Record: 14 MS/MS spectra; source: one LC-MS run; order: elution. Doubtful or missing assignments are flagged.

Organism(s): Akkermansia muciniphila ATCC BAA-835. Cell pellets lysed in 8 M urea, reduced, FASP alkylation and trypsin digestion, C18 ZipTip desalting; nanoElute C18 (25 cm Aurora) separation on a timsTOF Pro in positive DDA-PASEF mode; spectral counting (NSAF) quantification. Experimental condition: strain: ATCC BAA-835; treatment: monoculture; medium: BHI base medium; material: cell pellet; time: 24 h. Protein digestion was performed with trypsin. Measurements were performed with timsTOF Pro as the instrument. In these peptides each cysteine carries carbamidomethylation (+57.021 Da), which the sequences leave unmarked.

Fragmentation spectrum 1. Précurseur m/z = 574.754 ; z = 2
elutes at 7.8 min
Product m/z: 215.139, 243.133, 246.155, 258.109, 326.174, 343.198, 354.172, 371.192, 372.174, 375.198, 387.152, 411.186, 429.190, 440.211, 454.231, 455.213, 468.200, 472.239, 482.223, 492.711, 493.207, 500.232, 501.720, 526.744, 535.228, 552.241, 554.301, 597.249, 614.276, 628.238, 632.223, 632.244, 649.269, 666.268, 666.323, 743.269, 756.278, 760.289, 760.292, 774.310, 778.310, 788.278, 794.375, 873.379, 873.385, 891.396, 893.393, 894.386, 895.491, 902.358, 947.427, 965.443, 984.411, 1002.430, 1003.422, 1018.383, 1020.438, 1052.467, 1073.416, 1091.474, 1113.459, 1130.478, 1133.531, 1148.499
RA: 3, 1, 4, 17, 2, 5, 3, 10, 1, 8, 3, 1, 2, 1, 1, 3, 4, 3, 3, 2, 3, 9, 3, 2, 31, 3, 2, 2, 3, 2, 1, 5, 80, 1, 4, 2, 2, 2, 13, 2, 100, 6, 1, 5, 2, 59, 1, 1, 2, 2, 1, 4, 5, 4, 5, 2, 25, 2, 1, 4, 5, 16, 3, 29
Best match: GAELENCEAR
Reliability: firm, 99%
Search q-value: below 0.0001; Precursor neutral mass: 1147.493 Da
Fragment assignments: 246.155 y2+ +AR | 375.198 y3+ +E | 535.228 y4+ +C | 649.269 y5+ +N | 778.310 y6+ +E | 891.396 y7+ +L | 1020.438 y8+ +E | 1091.474 y9+ +A | 258.109 b3+ +GAE | 371.192 b4+ +L | 500.232 b5+ +E | 614.276 b6+ +N | 774.310 b7+ +C | 632.244 y5-NH3+ | 873.385 y7-H2O+ | 1002.430 y8-H2O+ | 1003.422 y8-NH3+ | 501.720 y8-H2O++ | 482.223 b5-H2O+ | 597.249 b6-NH3+ | 343.198 a4+ | 472.239 a5+ | 1148.499 p+ | 215.139 EL-CO internal | 243.133 EL internal | 372.174 ELE internal

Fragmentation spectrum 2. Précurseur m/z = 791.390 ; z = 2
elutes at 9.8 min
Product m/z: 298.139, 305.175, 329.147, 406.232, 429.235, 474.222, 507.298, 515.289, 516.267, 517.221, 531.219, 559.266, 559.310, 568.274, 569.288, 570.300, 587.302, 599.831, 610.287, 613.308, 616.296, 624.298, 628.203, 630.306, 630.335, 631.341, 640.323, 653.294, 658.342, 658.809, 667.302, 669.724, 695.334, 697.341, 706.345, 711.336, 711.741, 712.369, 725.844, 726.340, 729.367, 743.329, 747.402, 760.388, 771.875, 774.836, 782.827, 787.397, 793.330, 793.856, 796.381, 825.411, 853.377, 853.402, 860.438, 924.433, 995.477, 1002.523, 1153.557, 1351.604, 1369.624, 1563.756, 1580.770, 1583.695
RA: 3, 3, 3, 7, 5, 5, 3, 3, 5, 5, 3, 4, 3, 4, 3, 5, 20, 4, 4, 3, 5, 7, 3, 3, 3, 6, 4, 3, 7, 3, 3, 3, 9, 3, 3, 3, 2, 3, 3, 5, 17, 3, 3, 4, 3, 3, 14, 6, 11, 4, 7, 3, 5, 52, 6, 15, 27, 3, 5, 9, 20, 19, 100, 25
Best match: LVTDSAAAGTAM[Oxidation]ATGTK
Reliability: firm, 99%
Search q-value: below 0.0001; Precursor neutral mass: 1580.765 Da
Fragment assignments: 406.232 y4+ | 624.298 y6+ +M[Oxidation]A | 695.334 y7+ +A | 796.381 y8+ +T | 853.402 y9+ +G | 924.433 y10+ +A | 995.477 y11+ +A | 1153.557 y13+ +SA | 1369.624 y15+ +TD | 429.235 b4+ | 516.267 b5+ +S | 587.302 b6+ +A | 658.342 b7+ +A | 729.367 b8+ +A | 631.341 y7-CH4SO+ | 860.438 y10-CH4SO+ | 1002.523 y12-CH4SO+ | 568.274 y13-H2O++ | 1351.604 y15-H2O+ | 725.844 y16-H2O++ | 726.340 y16-NH3++ | 569.288 b6-H2O+ | 640.323 b7-H2O+ | 559.310 a6+

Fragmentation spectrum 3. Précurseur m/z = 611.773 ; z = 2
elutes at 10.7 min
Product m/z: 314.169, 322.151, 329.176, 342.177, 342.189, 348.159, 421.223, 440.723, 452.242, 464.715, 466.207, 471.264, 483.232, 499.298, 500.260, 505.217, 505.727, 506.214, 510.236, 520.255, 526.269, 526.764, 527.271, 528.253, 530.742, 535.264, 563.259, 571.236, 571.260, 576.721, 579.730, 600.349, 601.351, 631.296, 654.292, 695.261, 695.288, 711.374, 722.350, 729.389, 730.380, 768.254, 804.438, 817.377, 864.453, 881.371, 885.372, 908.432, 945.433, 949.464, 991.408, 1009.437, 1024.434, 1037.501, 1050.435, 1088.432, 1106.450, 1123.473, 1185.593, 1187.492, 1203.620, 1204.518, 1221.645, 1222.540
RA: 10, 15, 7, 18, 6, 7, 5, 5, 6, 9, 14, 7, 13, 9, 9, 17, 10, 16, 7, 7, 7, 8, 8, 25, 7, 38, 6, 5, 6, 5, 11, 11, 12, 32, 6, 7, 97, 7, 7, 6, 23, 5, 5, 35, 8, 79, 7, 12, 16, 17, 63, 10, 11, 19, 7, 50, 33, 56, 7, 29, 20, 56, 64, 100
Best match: VNQWCNVM[Oxidation]R
Reliability: firm, 99%
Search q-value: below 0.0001; Precursor neutral mass: 1221.531 Da
Fragment assignments: 322.151 y2+ +M[Oxidation]R | 421.223 y3+ +V | 535.264 y4+ +N | 695.288 y5+ +C | 348.159 y5++ | 881.371 y6+ +W | 1009.437 y7+ +Q | 505.217 y7++ | 1123.473 y8+ +N | 342.177 b3+ +VNQ | 528.253 b4+ +W | 471.264 y4-CH4SO+ | 631.296 y5-CH4SO+ | 817.377 y6-CH4SO+ | 945.433 y7-CH4SO+ | 1106.450 y8-NH3+ | 500.260 a4+ | 1222.540 p+

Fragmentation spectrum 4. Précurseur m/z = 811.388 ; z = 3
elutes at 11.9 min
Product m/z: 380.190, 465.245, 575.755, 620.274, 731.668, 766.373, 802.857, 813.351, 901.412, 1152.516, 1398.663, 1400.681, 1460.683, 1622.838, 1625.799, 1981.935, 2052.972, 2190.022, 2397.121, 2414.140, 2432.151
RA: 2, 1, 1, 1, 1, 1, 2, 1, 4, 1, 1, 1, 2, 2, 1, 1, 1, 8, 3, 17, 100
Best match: ELHADSGVVLTASHNPSHDNGFK
Reliability: good, 90%
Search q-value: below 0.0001; Precursor neutral mass: 2431.142 Da
Fragment assignments: 465.245 y4+ | 901.412 y8+ | 1152.516 y10+ +HN | 620.274 y11++ +S | 1981.935 y19+ | 2052.972 y20+ +A | 2190.022 y21+ +H | 380.190 b3+ +ELH | 766.373 b15++ | 2432.151 p+

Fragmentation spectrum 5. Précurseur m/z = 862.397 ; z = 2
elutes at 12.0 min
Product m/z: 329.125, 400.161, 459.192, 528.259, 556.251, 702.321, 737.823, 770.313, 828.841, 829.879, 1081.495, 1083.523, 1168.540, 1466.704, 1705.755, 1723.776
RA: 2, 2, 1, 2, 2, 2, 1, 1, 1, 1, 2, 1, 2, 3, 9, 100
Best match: CPAAGVSHIEMGMAHR
Reliability: good, 90%
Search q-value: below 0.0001; Precursor neutral mass: 1722.779 Da
Fragment assignments: 702.321 y6+ | 1081.495 y9+ +HIE | 1168.540 y10+ +S | 1466.704 y14+ | 329.125 b3+ +CPA | 400.161 b4+ +A | 556.251 b6+ +GV | 528.259 a6+ | 1723.776 p+

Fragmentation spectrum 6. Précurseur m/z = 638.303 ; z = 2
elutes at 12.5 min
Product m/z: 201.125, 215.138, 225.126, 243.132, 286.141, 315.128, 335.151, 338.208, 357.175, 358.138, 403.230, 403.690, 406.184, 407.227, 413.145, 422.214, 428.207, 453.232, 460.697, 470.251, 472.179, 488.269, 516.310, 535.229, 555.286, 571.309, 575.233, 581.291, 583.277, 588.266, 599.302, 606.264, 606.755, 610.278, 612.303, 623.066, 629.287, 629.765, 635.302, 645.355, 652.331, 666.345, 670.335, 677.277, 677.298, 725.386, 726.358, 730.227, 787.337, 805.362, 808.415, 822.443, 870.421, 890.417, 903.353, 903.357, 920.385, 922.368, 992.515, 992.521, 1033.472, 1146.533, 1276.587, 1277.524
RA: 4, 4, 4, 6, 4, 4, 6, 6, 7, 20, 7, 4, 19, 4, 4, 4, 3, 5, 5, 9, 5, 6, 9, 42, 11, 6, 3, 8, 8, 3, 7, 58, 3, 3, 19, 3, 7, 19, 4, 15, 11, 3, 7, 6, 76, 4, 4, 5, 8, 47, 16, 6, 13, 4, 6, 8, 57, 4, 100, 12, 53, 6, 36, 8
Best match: ELLDQAAEACR
Reliability: firm, 99%
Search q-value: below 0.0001; Precursor neutral mass: 1274.591 Da
Fragment assignments: 335.151 y2+ +CR | 406.184 y3+ +A | 535.229 y4+ +E | 606.264 y5+ +A | 677.298 y6+ +A | 805.362 y7+ +Q | 920.385 y8+ +D | 460.697 y8++ | 1033.472 y9+ +L | 243.132 b2+ +EL | 599.302 b5+ +LDQ | 670.335 b6+ +A | 870.421 b8+ +AE | 588.266 y5-H2O+ | 787.337 y7-H2O+ | 903.357 y8-NH3+ | 225.126 b2-H2O+ | 338.208 b3-H2O+ | 453.232 b4-H2O+ | 581.291 b5-H2O+ | 652.331 b6-H2O+ | 215.138 a2+ | 571.309 a5+ | 629.287 p-H2O++ | 315.128 DQA internal | 357.175 LDQ internal

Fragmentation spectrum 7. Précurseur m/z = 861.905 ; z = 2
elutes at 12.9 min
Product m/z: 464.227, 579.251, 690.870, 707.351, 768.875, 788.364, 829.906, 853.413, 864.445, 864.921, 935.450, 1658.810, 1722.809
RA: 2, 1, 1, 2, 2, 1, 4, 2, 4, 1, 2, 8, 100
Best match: GEGQGM[Oxidation]LVLDKDMSAR
Reliability: good, 90%
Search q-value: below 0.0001; Precursor neutral mass: 1721.795 Da
Fragment assignments: 464.227 y4+ | 579.251 y5+ +D | 707.351 y6+ +K | 935.450 y8+ +LD | 768.875 y14++ | 788.364 b8+ | 829.906 p-CH4SO++ | 853.413 p-NH3++ | 1722.809 p+

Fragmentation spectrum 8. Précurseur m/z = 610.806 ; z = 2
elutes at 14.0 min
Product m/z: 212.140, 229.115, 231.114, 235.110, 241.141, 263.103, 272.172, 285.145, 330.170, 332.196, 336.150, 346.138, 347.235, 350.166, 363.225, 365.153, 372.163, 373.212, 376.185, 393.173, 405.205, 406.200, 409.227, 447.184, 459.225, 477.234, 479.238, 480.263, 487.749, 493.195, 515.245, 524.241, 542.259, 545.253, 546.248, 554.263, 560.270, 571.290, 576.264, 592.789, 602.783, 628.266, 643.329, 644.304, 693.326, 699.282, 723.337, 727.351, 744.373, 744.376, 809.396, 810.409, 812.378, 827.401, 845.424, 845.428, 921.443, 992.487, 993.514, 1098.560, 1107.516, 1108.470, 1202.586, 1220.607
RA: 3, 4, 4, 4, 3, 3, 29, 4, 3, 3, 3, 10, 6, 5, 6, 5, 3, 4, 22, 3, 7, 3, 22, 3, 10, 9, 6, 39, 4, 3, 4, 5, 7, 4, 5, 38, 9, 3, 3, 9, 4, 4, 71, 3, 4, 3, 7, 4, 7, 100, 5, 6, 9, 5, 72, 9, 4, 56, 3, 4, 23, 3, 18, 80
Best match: IDFTTYAHPR
Reliability: firm, 99%
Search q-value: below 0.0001; Precursor neutral mass: 1219.597 Da
Fragment assignments: 272.172 y2+ +PR | 409.227 y3+ +H | 480.263 y4+ +A | 643.329 y5+ +Y | 744.376 y6+ +T | 845.428 y7+ +T | 992.487 y8+ +F | 1107.516 y9+ +D | 554.263 y9++ | 229.115 b2+ +ID | 376.185 b3+ +F | 477.234 b4+ +T | 812.378 b7+ +TYA | 727.351 y6-NH3+ | 827.401 y7-H2O+ | 487.749 y8-H2O++ | 545.253 y9-H2O++ | 459.225 b4-H2O+ | 560.270 b5-H2O+ | 723.337 b6-H2O+ | 1220.607 p+ | 263.103 DF internal | 372.163 YAH internal

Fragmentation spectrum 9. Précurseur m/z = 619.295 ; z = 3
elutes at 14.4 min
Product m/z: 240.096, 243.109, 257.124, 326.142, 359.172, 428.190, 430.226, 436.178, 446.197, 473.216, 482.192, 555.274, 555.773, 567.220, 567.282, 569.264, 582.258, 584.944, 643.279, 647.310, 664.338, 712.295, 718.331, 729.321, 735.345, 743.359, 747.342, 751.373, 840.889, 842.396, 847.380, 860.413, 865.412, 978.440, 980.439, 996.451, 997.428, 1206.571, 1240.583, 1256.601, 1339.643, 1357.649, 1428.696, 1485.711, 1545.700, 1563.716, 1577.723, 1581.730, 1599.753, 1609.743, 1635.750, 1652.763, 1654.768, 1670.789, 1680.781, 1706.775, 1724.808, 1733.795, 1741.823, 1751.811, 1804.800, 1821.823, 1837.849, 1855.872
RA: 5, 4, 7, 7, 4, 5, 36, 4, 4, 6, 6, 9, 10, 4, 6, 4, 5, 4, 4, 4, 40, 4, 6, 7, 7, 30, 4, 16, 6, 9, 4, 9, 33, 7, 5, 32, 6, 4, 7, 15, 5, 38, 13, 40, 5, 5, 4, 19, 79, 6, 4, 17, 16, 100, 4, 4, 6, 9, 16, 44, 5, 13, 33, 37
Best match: NAANGATFLMNSPHPADK
Reliability: firm, 99%
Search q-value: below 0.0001; Precursor neutral mass: 1854.863 Da
Fragment assignments: 430.226 y4+ | 567.282 y5+ +H | 664.338 y6+ +P | 751.373 y7+ +S | 865.412 y8+ +N | 996.451 y9+ +M | 555.274 y10++ +L | 1256.601 y11+ +F | 1357.649 y12+ +T | 1428.696 y13+ +A | 1485.711 y14+ +G | 743.359 y14++ | 1599.753 y15+ +N | 1670.789 y16+ +A | 1741.823 y17+ +A | 257.124 b3+ +NAA | 428.190 b5+ +NG | 747.342 b8+ +ATF | 860.413 b9+ +L | 647.310 y6-NH3+ | 978.440 y9-H2O+ | 1339.643 y12-H2O+ | 1581.730 y15-H2O+ | 1652.763 y16-H2O+ | 1724.808 y17-NH3+ | 240.096 b3-NH3+ | 482.192 b6-NH3+ | 582.258 b7-H2O+ | 729.321 b8-H2O+ | 1577.723 b16-NH3+ | 1855.872 p+ | 243.109 ANG internal | 359.172 LMN internal | 555.773 y10++ isotope

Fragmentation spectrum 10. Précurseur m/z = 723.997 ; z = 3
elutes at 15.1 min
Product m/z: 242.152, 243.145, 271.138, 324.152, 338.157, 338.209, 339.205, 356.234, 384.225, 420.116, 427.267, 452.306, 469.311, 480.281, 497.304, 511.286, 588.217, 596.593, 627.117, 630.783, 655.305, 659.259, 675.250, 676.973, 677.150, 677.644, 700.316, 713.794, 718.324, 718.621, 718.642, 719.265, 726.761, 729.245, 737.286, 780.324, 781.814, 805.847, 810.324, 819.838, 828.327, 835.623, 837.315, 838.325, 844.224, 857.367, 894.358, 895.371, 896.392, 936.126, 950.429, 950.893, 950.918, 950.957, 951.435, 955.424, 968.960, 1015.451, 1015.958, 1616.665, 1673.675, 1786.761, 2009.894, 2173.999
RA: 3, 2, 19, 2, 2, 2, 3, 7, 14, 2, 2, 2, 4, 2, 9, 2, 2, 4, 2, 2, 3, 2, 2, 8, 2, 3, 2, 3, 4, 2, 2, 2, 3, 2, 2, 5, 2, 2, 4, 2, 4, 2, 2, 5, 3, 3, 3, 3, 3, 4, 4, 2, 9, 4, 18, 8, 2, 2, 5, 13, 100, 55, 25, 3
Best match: AAQILGGSCDIEVMEM[Oxidation]HHR
Reliability: tentative, 45%
Close rivals: AAQILGGSCDIEVM[Oxidation]EMHHR (tentative, 40%)
The doubt is over which residue is modified.
Precursor neutral mass: 2168.969 Da
Fragment assignments, taking the likeliest candidate: 955.424 y7+ | 780.324 y12++ | 1616.665 y13+ +G | 1673.675 y14+ +G | 1786.761 y15+ +L | 950.429 y16++ +I | 700.316 y18+++ +AQ | 271.138 b3+ +AAQ | 384.225 b4+ +I | 497.304 b5+ +L | 2009.894 y17-H2O+ | 480.281 b5-NH3+ | 243.145 a3+ | 469.311 a5+ | 718.324 p-NH3+++ | 242.152 QI internal | 420.116 GSCD internal

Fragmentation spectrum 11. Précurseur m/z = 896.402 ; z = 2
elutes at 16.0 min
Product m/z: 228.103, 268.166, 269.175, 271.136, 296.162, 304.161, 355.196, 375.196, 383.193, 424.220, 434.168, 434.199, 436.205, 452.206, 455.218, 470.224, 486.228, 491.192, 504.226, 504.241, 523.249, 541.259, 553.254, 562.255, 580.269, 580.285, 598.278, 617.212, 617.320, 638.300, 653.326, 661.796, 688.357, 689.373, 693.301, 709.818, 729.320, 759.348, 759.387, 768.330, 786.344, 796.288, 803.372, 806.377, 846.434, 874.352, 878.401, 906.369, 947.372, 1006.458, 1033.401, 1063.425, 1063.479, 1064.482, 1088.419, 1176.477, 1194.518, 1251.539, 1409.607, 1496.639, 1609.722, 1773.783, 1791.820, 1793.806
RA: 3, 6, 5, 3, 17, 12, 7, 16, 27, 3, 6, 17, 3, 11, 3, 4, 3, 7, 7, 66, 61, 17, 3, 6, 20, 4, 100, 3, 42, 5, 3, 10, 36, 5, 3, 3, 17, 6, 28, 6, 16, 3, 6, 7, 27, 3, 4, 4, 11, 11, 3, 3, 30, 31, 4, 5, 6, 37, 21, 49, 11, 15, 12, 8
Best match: [Gln->pyro-Glu]-QAISSAGMGCSAAIEAER
Reliability: firm, 99%
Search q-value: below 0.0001; Precursor neutral mass: 1790.789 Da
Fragment assignments: 304.161 y2+ +ER | 375.196 y3+ +A | 504.241 y4+ +E | 617.320 y5+ +I | 688.357 y6+ +A | 759.387 y7+ +A | 846.434 y8+ +S | 1006.458 y9+ +C | 1063.479 y10+ +G | 1194.518 y11+ +M | 1251.539 y12+ +G | 661.796 y13++ +A | 1409.607 y14+ +S | 1496.639 y15+ +S | 1609.722 y16+ +I | 296.162 b3+ +[Gln->pyro-Glu]-QAI | 383.193 b4+ +S | 470.224 b5+ +S | 541.259 b6+ +A | 598.278 b7+ +G | 729.320 b8+ +M | 786.344 b9+ +G | 1033.401 b11+ +CS | 486.228 y4-H2O+ | 452.206 b5-H2O+ | 523.249 b6-H2O+ | 580.269 b7-H2O+ | 768.330 b9-H2O+ | 268.166 a3+ | 355.196 a4+ | 1064.482 y10+ isotope

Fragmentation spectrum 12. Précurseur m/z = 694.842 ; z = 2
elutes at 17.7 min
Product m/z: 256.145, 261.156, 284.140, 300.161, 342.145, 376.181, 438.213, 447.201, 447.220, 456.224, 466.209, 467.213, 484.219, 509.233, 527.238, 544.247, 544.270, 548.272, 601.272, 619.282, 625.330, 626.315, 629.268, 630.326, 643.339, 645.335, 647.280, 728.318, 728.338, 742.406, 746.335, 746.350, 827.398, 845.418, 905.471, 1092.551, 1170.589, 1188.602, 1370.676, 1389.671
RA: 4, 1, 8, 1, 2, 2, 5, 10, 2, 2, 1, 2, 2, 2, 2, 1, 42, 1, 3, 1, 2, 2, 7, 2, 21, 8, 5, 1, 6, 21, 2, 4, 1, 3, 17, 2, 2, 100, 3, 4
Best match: EAPWYVVPADNK
Reliability: firm, 99%
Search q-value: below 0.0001; Precursor neutral mass: 1387.669 Da
Fragment assignments: 261.156 y2+ +NK | 376.181 y3+ +D | 447.220 y4+ +A | 544.270 y5+ +P | 643.339 y6+ +V | 742.406 y7+ +V | 905.471 y8+ +Y | 1188.602 y10+ +PW | 630.326 y11++ +A | 484.219 b4+ | 647.280 b5+ +Y | 746.350 b6+ +V | 845.418 b7+ +V | 625.330 y6-H2O+ | 626.315 y6-NH3+ | 1170.589 y10-H2O+ | 466.209 b4-H2O+ | 629.268 b5-H2O+ | 728.338 b6-H2O+ | 827.398 b7-H2O+ | 456.224 a4+ | 619.282 a5+ | 256.145 PW-CO internal | 284.140 PW internal | 447.201 PWY internal | 645.335 PWYVV internal

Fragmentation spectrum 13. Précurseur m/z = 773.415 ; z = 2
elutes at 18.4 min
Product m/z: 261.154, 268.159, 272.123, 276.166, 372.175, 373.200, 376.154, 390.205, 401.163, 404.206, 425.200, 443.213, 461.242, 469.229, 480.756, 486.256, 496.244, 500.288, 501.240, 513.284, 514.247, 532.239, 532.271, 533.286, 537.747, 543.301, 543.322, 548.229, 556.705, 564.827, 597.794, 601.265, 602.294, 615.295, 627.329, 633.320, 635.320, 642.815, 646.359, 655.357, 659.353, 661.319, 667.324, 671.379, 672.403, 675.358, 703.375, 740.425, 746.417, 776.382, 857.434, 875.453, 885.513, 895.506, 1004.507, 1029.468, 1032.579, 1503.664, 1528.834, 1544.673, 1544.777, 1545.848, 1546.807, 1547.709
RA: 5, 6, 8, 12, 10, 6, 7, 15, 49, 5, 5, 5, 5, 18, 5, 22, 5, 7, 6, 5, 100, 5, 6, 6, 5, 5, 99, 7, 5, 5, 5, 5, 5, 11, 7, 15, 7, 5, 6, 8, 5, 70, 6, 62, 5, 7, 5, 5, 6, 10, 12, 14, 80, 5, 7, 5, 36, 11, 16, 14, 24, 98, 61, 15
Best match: AAEELFITQPAVTR
Reliability: firm, 99%
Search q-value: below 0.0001; Precursor neutral mass: 1544.815 Da
Fragment assignments: 276.166 y2+ +TR | 543.322 y5+ +PAV | 671.379 y6+ +Q | 885.513 y8+ +IT | 1032.579 y9+ +F | 272.123 b3+ +AAE | 401.163 b4+ +E | 514.247 b5+ +L | 661.319 b6+ +F | 875.453 b8+ +IT | 564.827 y10-NH3++ | 496.244 b5-H2O+ | 857.434 b8-H2O+ | 486.256 a5+ | 633.320 a6+ | 372.175 EEL internal | 443.213 AEEL internal

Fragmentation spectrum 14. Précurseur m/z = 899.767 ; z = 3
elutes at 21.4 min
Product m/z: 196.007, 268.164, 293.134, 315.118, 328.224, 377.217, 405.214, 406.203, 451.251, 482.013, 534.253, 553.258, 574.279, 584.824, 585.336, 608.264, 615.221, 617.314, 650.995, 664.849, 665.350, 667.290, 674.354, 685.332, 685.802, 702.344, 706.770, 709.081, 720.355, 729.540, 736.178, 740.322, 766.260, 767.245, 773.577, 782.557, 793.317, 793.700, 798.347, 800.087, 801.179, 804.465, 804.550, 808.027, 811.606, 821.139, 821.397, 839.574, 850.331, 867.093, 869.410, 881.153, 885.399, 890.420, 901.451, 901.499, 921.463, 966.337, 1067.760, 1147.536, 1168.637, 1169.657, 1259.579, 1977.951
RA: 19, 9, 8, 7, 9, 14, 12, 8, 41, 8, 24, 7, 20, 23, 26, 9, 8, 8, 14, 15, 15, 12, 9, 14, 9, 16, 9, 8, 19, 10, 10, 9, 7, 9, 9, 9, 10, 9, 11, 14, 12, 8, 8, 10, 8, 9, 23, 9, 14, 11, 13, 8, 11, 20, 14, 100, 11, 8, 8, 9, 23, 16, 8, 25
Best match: GAYIESVTVSCAMCPGLPVDTASIAK
Reliability: good, 90%
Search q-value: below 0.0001; Precursor neutral mass: 2696.279 Da
Fragment assignments: 901.499 y9+ | 451.251 y9++ | 1168.637 y12+ +PGL | 584.824 y12++ | 664.849 y13++ +C | 1977.951 y19+ | 405.214 b4+ | 534.253 b5+ +E | 720.355 b7+ +SV | 821.397 b8+ +T | 702.344 b7-H2O+ | 377.217 a4+ | 268.164 PGL internal | 665.350 y13++ isotope